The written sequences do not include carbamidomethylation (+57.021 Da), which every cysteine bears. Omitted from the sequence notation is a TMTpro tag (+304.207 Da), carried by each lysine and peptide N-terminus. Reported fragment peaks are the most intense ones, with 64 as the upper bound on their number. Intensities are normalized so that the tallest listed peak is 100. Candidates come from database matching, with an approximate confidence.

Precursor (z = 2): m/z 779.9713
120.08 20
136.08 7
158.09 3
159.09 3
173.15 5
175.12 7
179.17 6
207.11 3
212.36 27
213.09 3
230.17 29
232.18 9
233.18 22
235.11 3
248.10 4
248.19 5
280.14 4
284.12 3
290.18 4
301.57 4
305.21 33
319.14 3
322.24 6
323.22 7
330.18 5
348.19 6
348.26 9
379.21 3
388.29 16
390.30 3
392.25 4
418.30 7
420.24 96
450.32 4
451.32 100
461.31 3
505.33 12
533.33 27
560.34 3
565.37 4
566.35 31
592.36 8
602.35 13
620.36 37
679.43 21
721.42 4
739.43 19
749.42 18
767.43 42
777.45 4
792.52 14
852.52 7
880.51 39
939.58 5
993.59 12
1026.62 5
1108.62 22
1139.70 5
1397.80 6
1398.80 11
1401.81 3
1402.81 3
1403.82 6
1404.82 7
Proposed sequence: DLSFLLDK - confident
Elemental formula: C60[13C]14H121N11[15N]4O20
Calculated mass: 1557.9263 Da
Explained intensity: 70%
Backbone bonds with an ion: 7 of 7
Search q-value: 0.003
Stretches of unproven order: none
Assigned peaks:
| m/z | ion |
|---|---|
| 451.32 | y1 |
| 566.35 | y2 |
| 679.43 | y3 |
| 792.52 | y4 |
| 939.58 | y5 |
| 1026.62 | y6 |
| 1139.70 | y7 |
| 420.24 | b1 |
| 533.33 | b2 |
| 620.36 | b3 |
| 767.43 | b4 |
| 880.51 | b5 |
| 993.59 | b6 |
| 1108.62 | b7 |
| 602.35 | b3-H2O |
| 749.42 | b4-H2O |
| 392.25 | a1 |
| 505.33 | a2 |
| 592.36 | a3 |
| 739.43 | a4 |
| 852.52 | a5 |
| 207.11 | internal SF-CO |
| 235.11 | internal SF |
| 330.18 | internal LSF-H2O |
| 348.19 | internal LSF |
| 120.08 | immonium F |
| 305.21 | intact tag |

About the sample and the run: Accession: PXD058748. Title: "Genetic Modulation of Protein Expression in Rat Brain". The sample under study is from Rattus norvegicus. Sample conditions: material: whole brain. The proteins underwent trypsin digestion. How were the spectra acquired? On Orbitrap Fusion, using HCD.